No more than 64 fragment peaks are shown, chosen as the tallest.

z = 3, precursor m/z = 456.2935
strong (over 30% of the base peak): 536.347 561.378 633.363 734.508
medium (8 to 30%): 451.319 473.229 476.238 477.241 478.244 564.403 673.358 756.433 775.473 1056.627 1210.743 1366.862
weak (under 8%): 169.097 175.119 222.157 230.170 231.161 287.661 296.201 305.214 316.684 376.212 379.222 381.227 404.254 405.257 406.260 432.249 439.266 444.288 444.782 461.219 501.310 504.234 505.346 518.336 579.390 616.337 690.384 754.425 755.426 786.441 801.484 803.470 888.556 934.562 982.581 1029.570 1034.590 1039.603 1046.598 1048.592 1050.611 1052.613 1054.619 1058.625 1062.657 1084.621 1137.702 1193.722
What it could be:
1. [+304.2071]-RGN[+0.9840]GLIK[+304.2071] (confidence 99%)
Mods: a TMTpro tag on the N-terminus, deamidation on N3 and a TMTpro tag on K7
Elemental formula: C48[13C]14H109N13[15N]4O16
Monoisotopic mass: 1365.8589 Da
Precursor mass error: -0.2 ppm
Matched intensity: 42%
Cleavages seen: 6 of 6
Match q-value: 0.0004
Taxon: Mus musculus
Neutral mass: 1365.859 Da
Peak labels:
mz,ion
231.161,b1++
305.214,intact tag
451.319,y1
501.310,b2-NH3
518.336,b2
564.403,y2
616.337,b3-NH3
633.363,b3
673.358,b4-NH3
690.384,b4
734.508,y4
775.473,a5
786.441,b5-NH3
803.470,b5
1366.862,p

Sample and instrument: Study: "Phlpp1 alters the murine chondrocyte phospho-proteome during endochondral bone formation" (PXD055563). Taxonomy: Mus musculus. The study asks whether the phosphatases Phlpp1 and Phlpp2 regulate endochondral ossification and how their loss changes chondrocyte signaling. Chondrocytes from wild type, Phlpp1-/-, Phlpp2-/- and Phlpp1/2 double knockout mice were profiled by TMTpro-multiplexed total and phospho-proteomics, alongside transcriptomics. Recorded for this sample: material: chondrocytes; extract: total protein (unenriched); fraction: 09. Proteolysis was carried out with trypsin. For these measurements the instrument was Orbitrap Fusion Lumos.